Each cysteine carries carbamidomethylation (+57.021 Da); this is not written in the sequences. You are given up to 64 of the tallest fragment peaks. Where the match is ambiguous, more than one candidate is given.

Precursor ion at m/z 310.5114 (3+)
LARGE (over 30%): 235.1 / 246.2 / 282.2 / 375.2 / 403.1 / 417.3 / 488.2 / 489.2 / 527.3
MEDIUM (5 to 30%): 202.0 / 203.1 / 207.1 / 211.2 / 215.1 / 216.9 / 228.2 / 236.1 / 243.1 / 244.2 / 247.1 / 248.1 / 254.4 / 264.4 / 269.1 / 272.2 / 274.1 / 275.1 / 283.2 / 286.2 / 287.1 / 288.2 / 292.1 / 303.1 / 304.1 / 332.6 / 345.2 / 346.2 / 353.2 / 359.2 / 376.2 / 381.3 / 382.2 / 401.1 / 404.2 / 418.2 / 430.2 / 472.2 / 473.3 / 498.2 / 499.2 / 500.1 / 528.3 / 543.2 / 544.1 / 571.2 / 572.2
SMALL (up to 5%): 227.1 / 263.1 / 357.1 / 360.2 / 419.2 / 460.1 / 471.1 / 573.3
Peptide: (pyro)-QGPHPAIVK
How sure: almost certain
PTMs: cyclisation to pyroglutamate on the N-terminus
Molecular formula: C43H68N12O11
Theoretical neutral mass: 928.5131 Da
Neutral mass: 928.512 Da
Annotated peaks:
m/z 202.0: b(4)++
m/z 228.2: y(2)-H2O
m/z 246.2: y(2)
m/z 264.4: y(5)++
m/z 286.2: b(6)++
m/z 332.6: y(6)++
m/z 359.2: y(3)
m/z 360.2: y(3) isotope
m/z 381.3: y(7)++
m/z 403.1: b(4)
m/z 404.2: b(4) isotope
m/z 430.2: y(4)
m/z 500.1: b(5)
m/z 527.3: y(5)
m/z 528.3: y(5) isotope
m/z 571.2: b(6)
m/z 572.2: b(6) isotope

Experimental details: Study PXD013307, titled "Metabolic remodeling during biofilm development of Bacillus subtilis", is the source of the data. Organism: Bacillus subtilis subsp. subtilis NCIB 3610 = ATCC 6051 = DSM 10. Recorded for this sample: strain: NCIB 3610; material: pellicle biofilm cells; time: 32 h. Digestion of the proteins employed trypsin. Note that fragmentation was by HCD. MS2 resolution: low (0.5 m/z tolerance).